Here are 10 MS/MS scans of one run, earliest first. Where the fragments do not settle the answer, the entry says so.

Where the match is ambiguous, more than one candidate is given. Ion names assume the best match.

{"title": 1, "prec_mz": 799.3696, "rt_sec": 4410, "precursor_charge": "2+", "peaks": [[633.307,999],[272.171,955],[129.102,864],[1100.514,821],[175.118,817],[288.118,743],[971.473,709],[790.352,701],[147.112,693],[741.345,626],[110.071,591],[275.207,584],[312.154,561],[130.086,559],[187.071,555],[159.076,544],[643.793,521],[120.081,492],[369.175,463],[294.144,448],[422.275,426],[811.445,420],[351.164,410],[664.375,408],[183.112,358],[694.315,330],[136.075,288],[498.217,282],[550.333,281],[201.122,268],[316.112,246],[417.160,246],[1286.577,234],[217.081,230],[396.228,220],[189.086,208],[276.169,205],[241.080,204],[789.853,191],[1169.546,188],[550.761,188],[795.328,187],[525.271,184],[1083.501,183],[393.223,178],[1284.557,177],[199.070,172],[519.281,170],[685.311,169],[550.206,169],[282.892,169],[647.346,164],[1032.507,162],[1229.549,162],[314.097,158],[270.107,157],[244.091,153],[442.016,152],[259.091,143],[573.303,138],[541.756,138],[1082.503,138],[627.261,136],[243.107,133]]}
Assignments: none
Leading candidate: no confident match

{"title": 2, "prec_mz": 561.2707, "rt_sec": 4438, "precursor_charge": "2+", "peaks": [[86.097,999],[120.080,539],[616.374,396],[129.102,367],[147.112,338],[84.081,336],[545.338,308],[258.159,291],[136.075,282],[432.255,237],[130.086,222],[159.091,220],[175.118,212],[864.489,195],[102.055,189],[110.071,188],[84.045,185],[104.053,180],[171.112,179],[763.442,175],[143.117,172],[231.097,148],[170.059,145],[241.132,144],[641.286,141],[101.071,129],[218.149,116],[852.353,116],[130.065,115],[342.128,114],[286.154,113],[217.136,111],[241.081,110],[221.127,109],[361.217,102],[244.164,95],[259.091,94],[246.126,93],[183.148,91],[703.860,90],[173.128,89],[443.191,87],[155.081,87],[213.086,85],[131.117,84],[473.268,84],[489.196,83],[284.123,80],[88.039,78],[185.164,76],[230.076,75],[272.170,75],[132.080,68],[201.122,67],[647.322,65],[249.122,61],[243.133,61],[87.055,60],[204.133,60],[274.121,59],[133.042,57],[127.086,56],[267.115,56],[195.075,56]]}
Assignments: 147.11 [y1]; 204.13 [y2]; 852.35 [y7]; 171.11 [b2]; 129.10 [y1-H2O]; 130.09 [y1-NH3]; 143.12 [a2]; 84.05 [immonium E-H2O]; 84.08 [immonium K-NH3]; 86.10 [immonium L/I]; 88.04 [immonium D]; 102.06 [immonium E]; 104.05 [immonium M]; 133.04 [immonium C(cam)]
Leading candidate: VAVC[Carbamidomethyl]DMLEGK (prob. 60%)
Looks chimeric with: EETFALASVR/2 at m/z 561.79, with 175.12 [y1]; 259.09 [b2]; 361.22 [y3]; 432.26 [y4]; 545.34 [y5]; 616.37 [y6]; 763.44 [y7]; 864.49 [y8]

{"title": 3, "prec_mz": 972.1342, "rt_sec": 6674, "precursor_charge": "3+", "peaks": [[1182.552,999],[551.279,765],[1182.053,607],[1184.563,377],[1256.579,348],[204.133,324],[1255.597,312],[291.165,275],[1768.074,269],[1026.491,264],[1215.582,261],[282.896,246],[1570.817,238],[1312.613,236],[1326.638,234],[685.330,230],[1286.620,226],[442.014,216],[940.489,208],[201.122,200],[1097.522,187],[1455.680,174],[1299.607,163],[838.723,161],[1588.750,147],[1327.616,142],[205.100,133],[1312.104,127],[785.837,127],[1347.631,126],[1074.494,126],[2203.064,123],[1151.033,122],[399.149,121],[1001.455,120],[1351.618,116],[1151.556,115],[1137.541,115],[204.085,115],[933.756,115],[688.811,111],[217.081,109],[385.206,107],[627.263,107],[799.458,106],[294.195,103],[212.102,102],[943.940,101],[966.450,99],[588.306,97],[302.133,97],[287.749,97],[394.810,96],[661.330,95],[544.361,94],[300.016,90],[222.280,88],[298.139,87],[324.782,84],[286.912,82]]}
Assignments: none
Leading candidate: not identified

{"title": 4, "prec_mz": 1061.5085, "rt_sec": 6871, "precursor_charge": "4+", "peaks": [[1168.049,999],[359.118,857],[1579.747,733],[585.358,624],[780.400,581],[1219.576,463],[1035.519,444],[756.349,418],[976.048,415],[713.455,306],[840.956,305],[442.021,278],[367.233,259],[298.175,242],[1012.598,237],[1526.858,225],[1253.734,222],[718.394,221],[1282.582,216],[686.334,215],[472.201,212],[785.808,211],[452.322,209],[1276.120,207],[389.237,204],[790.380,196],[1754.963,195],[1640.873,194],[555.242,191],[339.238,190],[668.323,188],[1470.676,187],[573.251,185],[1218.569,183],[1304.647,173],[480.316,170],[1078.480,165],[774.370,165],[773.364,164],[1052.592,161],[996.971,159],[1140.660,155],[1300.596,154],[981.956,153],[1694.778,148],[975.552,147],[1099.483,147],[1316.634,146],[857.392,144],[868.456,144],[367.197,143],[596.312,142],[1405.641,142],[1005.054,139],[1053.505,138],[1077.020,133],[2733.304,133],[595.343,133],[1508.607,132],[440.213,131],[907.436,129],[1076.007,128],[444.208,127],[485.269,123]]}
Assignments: none
Leading candidate: not identified
A peptide near this m/z would explain some peaks: IGPVLDSNALQAEVKPVLEK/2 at m/z 1060.60, with 367.23 [b4]; 389.24 [y3]; 480.32 [b5]; 585.36 [y5]; 595.34 [b6]; 713.46 [y6]; 1012.60 [y9]; 1140.66 [y10]

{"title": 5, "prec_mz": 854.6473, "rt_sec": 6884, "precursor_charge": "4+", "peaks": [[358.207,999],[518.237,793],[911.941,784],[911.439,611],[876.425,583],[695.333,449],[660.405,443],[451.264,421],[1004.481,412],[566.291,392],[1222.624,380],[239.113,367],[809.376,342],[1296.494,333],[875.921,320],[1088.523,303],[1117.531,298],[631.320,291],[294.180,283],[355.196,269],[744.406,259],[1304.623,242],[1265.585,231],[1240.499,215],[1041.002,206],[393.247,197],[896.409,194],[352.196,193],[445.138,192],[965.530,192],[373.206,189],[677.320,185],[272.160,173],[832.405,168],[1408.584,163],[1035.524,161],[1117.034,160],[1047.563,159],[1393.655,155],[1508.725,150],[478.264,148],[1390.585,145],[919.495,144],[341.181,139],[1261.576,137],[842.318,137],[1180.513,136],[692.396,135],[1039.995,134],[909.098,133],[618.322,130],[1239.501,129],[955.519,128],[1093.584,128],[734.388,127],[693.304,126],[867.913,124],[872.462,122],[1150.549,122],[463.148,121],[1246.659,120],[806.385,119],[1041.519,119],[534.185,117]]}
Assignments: none
Leading candidate: no reliable match

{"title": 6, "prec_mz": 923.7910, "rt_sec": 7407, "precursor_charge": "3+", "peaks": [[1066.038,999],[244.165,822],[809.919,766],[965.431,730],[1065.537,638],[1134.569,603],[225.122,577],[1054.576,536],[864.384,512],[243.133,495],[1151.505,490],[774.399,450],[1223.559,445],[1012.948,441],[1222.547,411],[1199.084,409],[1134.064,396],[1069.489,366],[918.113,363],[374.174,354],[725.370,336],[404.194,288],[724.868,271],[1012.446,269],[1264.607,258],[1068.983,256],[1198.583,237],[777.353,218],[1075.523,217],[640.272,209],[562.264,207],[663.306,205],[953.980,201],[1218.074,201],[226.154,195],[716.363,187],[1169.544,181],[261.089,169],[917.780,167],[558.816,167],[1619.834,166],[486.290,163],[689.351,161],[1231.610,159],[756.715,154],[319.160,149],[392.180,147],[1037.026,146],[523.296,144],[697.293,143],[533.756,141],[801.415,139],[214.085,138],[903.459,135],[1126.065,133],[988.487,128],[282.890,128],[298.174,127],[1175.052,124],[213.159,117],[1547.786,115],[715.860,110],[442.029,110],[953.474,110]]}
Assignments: none
Leading candidate: unidentified

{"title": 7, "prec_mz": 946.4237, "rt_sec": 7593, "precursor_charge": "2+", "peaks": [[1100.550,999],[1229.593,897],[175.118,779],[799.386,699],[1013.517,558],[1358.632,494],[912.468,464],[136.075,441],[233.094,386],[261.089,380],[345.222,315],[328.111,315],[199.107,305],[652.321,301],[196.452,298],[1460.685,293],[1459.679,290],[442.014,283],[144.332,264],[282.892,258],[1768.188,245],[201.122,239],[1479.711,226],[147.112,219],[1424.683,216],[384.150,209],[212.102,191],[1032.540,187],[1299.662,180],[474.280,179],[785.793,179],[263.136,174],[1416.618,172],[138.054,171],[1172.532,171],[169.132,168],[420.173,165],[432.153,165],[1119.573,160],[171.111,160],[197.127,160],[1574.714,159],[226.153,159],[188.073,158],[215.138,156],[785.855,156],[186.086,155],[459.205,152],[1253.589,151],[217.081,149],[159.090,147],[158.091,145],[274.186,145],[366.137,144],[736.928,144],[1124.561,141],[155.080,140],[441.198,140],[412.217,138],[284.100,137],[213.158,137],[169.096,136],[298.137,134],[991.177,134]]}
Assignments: none
Leading candidate: no reliable match

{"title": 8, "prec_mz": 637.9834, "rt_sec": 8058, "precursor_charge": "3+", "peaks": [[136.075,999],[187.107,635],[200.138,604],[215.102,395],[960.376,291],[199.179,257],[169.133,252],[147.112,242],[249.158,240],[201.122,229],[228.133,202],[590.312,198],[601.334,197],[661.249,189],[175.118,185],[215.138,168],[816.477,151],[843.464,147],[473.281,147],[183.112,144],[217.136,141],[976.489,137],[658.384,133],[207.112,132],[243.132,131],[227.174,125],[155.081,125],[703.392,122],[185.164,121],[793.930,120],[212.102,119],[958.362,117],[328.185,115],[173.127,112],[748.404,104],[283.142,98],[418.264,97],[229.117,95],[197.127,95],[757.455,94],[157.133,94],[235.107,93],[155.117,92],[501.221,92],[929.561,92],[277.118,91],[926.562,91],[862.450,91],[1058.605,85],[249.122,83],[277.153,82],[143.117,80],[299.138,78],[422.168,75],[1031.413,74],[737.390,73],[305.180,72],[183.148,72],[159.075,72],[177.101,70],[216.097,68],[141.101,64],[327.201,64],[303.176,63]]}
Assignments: 175.12 [y1]; 303.18 [y2]; 473.28 [y4]; 601.33 [y5]; 748.40 [y6]; 862.45 [y7]; 976.49 [y8]; 217.14 [a2]
Leading candidate: LMSDFSAALNNFQAVQR (prob. 90%)
Molecular formula: C83H130N24O26S
Bond coverage: 7 of 16
Source protein: Syntaxin-12 (STX12, A0A671W866)
Protein's organism: Sparus aurata

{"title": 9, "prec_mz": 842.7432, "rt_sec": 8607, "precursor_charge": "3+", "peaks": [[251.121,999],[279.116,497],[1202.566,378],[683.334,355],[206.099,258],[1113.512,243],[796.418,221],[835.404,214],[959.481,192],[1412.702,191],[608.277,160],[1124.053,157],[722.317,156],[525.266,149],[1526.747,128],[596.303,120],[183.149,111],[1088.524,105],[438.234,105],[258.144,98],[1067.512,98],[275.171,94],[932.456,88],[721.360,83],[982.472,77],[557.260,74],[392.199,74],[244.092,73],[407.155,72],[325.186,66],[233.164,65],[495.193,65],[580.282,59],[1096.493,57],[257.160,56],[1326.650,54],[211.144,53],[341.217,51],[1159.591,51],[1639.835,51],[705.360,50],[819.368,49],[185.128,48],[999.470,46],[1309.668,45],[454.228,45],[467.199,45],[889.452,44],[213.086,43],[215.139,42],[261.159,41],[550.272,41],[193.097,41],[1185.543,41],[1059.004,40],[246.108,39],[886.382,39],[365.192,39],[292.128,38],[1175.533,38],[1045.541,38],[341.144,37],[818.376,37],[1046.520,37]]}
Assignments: none
Leading candidate: no confident match

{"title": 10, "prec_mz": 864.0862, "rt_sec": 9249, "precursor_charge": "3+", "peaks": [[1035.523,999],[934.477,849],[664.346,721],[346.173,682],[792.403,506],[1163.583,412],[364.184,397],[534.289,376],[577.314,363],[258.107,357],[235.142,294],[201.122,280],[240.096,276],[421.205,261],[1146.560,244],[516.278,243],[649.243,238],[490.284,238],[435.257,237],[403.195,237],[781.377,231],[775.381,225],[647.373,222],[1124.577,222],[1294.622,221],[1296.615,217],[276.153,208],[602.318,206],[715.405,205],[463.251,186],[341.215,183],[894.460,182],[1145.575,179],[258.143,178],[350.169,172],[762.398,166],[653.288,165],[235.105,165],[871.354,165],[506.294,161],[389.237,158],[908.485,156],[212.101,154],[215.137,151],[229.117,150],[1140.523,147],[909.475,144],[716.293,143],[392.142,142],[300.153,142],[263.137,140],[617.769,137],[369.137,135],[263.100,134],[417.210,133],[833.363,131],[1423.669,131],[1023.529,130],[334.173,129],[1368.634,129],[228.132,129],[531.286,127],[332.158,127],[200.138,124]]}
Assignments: none
Leading candidate: no peptide assigned

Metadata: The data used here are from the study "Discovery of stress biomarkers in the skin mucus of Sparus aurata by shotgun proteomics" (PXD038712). The material is from Sparus aurata. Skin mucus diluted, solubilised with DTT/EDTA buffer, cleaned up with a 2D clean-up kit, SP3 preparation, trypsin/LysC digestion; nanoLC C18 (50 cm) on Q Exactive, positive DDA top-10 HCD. Sample conditions: material: skin mucus; treatment: hypoxia. Proteins were proteolysed with trypsin. The experiment used Q Exactive as its mass spectrometer.